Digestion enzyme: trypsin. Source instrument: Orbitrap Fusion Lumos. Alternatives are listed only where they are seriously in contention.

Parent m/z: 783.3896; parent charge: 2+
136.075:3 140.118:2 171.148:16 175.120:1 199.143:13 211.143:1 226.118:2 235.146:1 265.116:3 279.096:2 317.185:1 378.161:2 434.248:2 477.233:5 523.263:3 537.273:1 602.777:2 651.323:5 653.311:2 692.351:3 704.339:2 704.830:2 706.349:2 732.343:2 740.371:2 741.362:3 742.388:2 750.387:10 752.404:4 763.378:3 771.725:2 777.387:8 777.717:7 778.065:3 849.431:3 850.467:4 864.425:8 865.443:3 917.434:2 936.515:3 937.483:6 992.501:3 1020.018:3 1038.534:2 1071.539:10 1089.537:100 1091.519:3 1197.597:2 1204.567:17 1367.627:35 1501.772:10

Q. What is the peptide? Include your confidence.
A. VVYDPQTAEELSSK
Reliability: high
Lower-ranked matches: -

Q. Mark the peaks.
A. 1089.537 (y10); 1367.627 (y12); 1204.567 (y11); 171.148 (a2); 199.143 (b2); 1071.539 (y10-18); 864.425 (y8); 477.233 (b4); 136.075 (Y immonium); 692.351 (y6); 763.378 (y7); 226.118 (internal PQ); 279.096 (internal YD); 602.777 (y11^2)

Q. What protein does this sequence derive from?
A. Succinate--CoA ligase [ADP-forming] subunit beta, mitochondrial (ScsbetaA, Q95U38), residues 106 to 119; the same sequence is also encoded elsewhere (other genes: 1).

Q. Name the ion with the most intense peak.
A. At m/z 1089.537: y10, corresponding to the last 10 residues (PQTAEELSSK), charge 1+.

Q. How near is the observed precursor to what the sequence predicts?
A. With a calculated m/z of 783.3883, the error comes to +1.6 ppm.